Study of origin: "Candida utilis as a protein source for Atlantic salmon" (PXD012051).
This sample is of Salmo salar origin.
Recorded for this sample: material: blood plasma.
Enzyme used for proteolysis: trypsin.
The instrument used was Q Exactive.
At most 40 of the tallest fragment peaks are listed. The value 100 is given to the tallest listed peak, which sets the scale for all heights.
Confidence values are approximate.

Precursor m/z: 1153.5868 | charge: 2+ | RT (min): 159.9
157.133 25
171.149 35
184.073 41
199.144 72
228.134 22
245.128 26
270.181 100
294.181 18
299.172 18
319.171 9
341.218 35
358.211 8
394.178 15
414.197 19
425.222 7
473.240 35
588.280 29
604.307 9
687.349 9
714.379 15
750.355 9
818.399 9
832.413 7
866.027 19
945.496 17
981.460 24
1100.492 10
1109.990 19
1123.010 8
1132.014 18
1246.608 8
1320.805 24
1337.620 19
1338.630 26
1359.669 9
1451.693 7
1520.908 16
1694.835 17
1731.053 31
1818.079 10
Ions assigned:
- a2, 171.149
- b2, 199.144
- b3, 270.181
- y2, 294.181
- int AIN, 299.172
- int PFI, 358.211
- int YMV, 394.178
- int AIND, 414.197
- y3, 425.222
- int DPFI, 473.240
- y4, 588.280
- y5, 687.349
- int PFIDLQ, 714.379
- y6, 818.399
- y7, 981.460
- y10, 1337.620
- y10 iso1, 1338.630
- y13, 1694.835
Leading candidate: VVAINDPFIDLQYMVYMFK
Confidence in the match: 0.99
Modifications: none; Elemental formula: C110H164N22O28S2; Theoretical neutral mass: 2305.1527 Da; Mass error: +2.8 ppm; Share of listed intensity explained: 56%; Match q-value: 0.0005; Observed mass: 2305.159 Da